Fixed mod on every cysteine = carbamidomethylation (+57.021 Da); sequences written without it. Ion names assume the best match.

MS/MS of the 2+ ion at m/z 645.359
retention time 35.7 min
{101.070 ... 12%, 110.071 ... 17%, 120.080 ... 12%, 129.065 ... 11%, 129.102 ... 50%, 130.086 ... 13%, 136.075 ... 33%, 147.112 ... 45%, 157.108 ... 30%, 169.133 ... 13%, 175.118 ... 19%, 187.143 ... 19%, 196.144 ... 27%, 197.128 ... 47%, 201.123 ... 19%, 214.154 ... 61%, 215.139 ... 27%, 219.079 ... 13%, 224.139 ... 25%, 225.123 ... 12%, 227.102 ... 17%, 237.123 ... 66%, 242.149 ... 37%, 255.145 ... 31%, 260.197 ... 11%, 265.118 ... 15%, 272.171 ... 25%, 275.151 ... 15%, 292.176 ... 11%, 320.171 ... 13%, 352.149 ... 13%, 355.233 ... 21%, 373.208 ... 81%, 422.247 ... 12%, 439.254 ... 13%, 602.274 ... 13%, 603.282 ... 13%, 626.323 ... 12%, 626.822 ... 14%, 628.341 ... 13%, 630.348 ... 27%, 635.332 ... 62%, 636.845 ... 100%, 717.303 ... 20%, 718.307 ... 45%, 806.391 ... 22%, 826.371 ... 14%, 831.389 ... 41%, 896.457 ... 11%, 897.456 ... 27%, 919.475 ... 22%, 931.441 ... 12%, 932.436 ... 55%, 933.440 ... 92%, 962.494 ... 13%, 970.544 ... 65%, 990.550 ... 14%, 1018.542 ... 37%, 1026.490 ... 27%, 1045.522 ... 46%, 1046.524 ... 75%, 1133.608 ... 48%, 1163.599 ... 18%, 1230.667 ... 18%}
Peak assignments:
mz,ion
175.118,y1
272.171,y2
970.544,y9
1133.608,y10
320.171,b2
635.332,b5
806.391,b7
919.475,b8
1018.542,b9
157.108,y1-H2O
255.145,y2-NH3
292.176,a2
990.550,a9
636.845,precursor-NH3++
120.080,imm. F
136.075,imm. Y
Best match: RYPAFGNLVPR 99%
Explained intensity: 29% | Protein match: succinate dehydrogenase (sdhA, A0A0S3UKA6) | Position in protein: 329-339 | Species: Prevotella intermedia | Order not fixed by the main ion series: P3-F5, G6-N7

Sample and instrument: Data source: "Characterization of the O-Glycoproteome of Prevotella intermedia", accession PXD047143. The origin of the sample is Prevotella intermedia ATCC 25611 = DSM 20706. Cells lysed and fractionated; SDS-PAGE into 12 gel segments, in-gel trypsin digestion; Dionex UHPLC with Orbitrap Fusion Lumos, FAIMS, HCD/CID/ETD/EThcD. Digest: trypsin. Instrument | Orbitrap Fusion Lumos.